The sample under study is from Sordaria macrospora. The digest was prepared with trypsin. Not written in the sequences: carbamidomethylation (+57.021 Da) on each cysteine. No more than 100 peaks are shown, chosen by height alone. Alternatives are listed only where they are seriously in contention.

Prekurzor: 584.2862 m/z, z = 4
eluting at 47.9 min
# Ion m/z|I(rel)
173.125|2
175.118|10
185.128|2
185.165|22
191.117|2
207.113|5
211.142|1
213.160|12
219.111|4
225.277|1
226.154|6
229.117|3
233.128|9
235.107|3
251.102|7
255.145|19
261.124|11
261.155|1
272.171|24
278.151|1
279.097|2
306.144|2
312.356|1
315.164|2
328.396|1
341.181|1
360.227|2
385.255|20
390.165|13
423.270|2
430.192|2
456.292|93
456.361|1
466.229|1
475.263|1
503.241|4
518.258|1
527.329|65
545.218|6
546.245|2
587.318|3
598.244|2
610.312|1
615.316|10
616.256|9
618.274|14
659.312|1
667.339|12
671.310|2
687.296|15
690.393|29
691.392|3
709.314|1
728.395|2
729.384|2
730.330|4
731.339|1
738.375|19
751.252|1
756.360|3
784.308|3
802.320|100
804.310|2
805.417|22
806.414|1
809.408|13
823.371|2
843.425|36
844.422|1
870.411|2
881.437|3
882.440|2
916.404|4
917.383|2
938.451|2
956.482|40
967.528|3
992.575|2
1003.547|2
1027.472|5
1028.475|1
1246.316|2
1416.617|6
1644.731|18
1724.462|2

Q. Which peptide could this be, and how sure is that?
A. KGEDDAADPKPYEIDYAALPR
Estimated probability: 99%

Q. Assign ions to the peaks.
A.
* 175.118 = y(1)
* 185.128 = internal AL
* 207.113 = internal YA-CO
* 211.142 = internal LP
* 226.154 = internal PK
* 229.117 = internal ID
* 233.128 = internal PY-CO
* 235.107 = internal YA
* 251.102 = internal DY-CO
* 255.145 = y(2)-NH3
* 261.124 = internal PY
* 272.171 = y(2)
* 279.097 = internal DY
* 306.144 = internal YAA
* 315.164 = b(3)
* 341.181 = internal DPK
* 385.255 = y(3)
* 390.165 = internal PYE
* 430.192 = b(4)
* 456.292 = y(4)
* 518.258 = internal KPYE
* 527.329 = y(5)
* 545.218 = b(5)
* 598.244 = b(6)-H2O
* 615.316 = internal PKPYE
* 616.256 = b(6)
* 618.274 = internal PYEID
* 687.296 = b(7)
* 690.393 = y(6)
* 691.392 = y(6) 13C
* 728.395 = internal PKPYEI
* 784.308 = b(8)-H2O
* 802.320 = b(8)
* 805.417 = y(7)
* 806.414 = y(7) 13C
* 1027.472 = b(10)
* 1028.475 = b(10) 13C
* 1416.617 = b(13)
* 1644.731 = b(15)
Looks chimeric with: VIFAAGTFGSAK [z=2] - b(2) 213.160, b(3) 360.227, y(7) 667.339, y(8) 738.375, y(9) 809.408, y(10) 956.482